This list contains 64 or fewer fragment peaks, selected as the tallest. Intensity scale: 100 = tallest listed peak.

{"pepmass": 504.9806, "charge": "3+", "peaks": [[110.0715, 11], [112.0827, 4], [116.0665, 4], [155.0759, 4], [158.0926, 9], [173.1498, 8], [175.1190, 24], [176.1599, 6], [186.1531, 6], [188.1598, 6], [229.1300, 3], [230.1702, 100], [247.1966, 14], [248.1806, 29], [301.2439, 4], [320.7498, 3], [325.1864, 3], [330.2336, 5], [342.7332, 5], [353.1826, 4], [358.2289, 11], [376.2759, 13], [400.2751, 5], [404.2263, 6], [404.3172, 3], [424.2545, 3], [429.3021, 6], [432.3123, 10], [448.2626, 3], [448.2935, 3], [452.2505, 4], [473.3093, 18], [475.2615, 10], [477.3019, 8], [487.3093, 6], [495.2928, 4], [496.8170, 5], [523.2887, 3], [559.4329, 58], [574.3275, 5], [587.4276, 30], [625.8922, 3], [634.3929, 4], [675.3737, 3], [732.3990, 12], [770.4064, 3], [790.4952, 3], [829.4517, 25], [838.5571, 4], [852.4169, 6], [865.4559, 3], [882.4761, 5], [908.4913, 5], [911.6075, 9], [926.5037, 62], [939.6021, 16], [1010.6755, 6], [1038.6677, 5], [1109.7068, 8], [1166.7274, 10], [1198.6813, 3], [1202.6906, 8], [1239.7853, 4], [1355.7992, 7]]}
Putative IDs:
  (tmt)-K(tmt)PPGTVAGTAR: firm
PTMs: a TMT 6/10/11-plex tag on the N-terminus and a TMT 6/10/11-plex tag on K1
Precursor mass error: +0.7 ppm
Explained intensity: 63%
Backbone bonds with an ion: 10 of 10
From protein: Menin (MEN1, O00255)
Position in protein: 517-527
Species: Homo sapiens
Precursor neutral mass: 1511.920 Da
Annotation:
175.12 y1
404.23 y4
475.26 y5
574.33 y6
675.37 y7
732.40 y8
829.45 y9
926.50 y10
587.43 b1
838.56 b4
939.60 b5
1038.67 b6
1109.71 b7
1166.73 b8
634.39 b9^2
158.09 y1-NH3
229.13 y2-NH3
908.49 y10-H2O
559.43 a1
911.61 a5
1010.68 a6
353.18 internal PPGT
452.25 internal PPGTV
523.29 internal PPGTVA
230.17 intact tag

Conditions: The sample material stems from Homo sapiens. Experimental condition: material: secretome (cell culture supernatant). The sample was digested using trypsin. Measurements were performed with Q Exactive as the instrument.